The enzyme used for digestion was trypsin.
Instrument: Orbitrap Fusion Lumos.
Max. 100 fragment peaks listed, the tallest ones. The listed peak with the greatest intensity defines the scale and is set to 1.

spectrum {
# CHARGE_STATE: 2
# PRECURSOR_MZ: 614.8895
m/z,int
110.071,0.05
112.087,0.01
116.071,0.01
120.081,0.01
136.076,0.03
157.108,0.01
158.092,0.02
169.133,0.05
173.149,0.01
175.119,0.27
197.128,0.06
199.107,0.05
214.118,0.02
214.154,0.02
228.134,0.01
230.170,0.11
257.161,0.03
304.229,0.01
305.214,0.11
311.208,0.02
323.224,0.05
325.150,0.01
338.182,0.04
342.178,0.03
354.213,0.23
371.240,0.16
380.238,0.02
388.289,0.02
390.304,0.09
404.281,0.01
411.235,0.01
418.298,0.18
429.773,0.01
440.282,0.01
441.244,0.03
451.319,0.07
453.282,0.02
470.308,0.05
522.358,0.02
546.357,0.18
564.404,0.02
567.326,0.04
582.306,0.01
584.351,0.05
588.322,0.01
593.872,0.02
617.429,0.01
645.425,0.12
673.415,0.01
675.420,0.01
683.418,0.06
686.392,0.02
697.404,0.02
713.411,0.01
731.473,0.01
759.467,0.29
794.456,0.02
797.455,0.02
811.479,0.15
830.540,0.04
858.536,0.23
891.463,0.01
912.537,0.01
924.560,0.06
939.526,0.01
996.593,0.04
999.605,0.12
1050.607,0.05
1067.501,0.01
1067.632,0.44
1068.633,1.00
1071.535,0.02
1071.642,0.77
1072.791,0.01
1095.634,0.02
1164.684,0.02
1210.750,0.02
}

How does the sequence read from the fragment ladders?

The precursor has m/z 614.8895 and charge 2+, which gives a neutral mass of 1227.764 Da.

y-ion series, C-terminus onward, starting at 19.018 (water plus a proton):
y1 175.119: +156.101 = R
y3 371.240: +196.121 = a gap consistent with P + V
y4 470.308: +99.068 = V
y5 584.351: +114.043 = N
y6 683.418: +99.067 = V
y7 811.479: +128.061 = Q
From the last y ion up to MH+: 417.29 = L/I with the terminal +304.21

b-ion ladder, read starting at the N-terminus, from a single proton (1.007):
b1 418.298: +417.291 = L/I with the terminal +304.21
b2 546.357: +128.059 = Q
b3 645.425: +99.068 = V
b4 759.467: +114.042 = N
b5 858.536: +99.069 = V
Spacing between the final b ion and MH+ minus water: 352.23 = a gap, not read here

Reading, N- to C-terminus: [TMTpro]-LQVNV[gap 196.121]R (unresolved stretches are given as masses). Mass does not tell L from I, so L stands for either.

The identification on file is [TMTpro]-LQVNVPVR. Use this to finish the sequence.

PV weighs 196.121, for the gap of 196.121.
Calculated mass 1227.762 Da; observed 1227.764 Da.

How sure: 0.99
Identified fragments: {"imm(R-17)": 112.087, "y1-18": 157.108, "y1-17": 158.092, "y1": 175.119, "y2-17": 257.161, "tag ion": 305.214, "internal QVN": 342.178, "y3-17": 354.213, "y3": 371.240, "a1": 390.304, "b1": 418.298, "internal QVNV": 441.244, "y4-17": 453.282, "y4": 470.308, "b2": 546.357, "y5-17": 567.326, "y5": 584.351, "a3": 617.429, "b3": 645.425, "y6": 683.418, "a4": 731.473, "b4": 759.467, "y7-17": 794.456, "y7": 811.479, "a5": 830.540, "b5": 858.536}